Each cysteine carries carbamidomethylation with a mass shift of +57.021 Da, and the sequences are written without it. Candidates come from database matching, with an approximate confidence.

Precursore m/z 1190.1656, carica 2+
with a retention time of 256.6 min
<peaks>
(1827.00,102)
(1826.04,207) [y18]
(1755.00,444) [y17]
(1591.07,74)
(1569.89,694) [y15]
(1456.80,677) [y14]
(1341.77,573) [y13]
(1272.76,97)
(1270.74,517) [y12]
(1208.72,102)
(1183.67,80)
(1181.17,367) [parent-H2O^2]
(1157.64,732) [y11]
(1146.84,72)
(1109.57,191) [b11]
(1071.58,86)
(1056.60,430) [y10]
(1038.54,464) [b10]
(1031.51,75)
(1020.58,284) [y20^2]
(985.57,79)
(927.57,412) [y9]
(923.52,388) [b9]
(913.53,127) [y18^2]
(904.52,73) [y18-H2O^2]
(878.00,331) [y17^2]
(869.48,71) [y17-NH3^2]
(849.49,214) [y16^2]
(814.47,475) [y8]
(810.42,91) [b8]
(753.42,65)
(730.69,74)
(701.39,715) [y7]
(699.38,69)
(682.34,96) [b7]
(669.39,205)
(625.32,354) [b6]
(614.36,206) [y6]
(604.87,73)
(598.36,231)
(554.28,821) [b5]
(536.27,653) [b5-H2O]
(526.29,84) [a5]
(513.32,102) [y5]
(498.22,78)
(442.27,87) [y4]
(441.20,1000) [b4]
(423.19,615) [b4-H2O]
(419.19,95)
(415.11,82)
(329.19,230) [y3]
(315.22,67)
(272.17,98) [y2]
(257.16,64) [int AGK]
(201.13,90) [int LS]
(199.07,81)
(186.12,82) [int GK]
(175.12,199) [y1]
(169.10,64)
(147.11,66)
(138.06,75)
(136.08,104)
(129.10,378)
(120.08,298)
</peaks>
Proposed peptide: (pyro)-QIDTLAGKLDALTELLSTALGPR [0.99]
Elemental formula: C105H179N27O35 | Bonds covered: 20 of 22 | Species: Homo sapiens | Measured neutral mass: 2378.317 Da

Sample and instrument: The biological source of the sample is Homo sapiens. Recorded for this sample: material: cell line; strain: OVCA433. The peptides come from proteins digested with trypsin. Fragmentation used: HCD.